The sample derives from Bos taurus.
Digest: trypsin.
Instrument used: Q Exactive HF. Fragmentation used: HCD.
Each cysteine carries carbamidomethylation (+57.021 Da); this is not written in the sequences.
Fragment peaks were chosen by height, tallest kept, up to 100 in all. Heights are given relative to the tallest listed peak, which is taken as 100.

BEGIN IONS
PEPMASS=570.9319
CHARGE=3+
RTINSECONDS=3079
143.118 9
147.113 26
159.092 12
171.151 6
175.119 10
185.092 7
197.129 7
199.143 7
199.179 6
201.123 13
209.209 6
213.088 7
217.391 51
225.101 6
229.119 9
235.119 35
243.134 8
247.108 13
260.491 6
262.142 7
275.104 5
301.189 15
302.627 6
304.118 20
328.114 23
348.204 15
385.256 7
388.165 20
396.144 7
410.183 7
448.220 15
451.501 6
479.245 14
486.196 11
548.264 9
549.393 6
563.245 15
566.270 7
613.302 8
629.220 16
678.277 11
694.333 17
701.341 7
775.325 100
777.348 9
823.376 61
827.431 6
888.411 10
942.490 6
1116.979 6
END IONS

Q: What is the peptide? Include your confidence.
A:
1. PHLMSQELPDDWDK (99%)

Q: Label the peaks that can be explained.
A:
147.113: y1
159.092: Imm-W
185.092: internal PD-CO
213.088: internal PD
235.119: b2
243.134: internal EL
262.142: y2
328.114: internal PDD
348.204: b3
388.165: y6 2+
448.220: y3
479.245: b4
548.264: b5-H2O
563.245: y4
566.270: b5
629.220: internal PDDWD
678.277: y5
694.333: b6
775.325: y6
823.376: b7
888.411: y7